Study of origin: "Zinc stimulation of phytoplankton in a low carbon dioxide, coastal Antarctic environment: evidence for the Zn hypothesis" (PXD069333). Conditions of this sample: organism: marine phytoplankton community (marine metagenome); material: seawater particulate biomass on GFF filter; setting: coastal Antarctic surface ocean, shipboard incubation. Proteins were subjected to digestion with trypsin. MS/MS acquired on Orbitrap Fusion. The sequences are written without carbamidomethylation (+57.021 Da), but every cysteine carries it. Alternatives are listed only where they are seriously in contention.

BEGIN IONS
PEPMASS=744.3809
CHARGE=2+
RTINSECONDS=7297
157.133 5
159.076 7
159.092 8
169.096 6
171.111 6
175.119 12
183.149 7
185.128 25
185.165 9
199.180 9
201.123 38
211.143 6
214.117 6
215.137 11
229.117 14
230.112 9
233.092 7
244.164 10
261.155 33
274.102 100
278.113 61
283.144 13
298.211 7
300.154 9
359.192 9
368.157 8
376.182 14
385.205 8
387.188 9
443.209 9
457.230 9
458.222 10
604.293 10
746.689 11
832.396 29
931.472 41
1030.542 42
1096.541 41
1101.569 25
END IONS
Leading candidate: TGDIAVVDIDIDNK [near certain]
Molecular formula: C63H106N16O25
Matched intensity: 65%
Backbone bonds with an ion: 9 of 13
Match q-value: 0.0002
Neutral mass: 1486.747 Da
Annotated peaks: 157.133 is internal IA-CO; 159.076 is b2; 171.111 is internal AV; 185.128 is internal IA; 201.123 is internal DI-CO; 229.117 is internal DI; 261.155 is y2; 274.102 is b3; 300.154 is internal DIA; 359.192 is a4; 376.182 is y3; 385.205 is internal AVVD; 387.188 is b4; 443.209 is internal VDID; 457.230 is y8-H2O^2+; 458.222 is b5; 604.293 is y5; 832.396 is y7; 931.472 is y8; 1030.542 is y9; 1101.569 is y10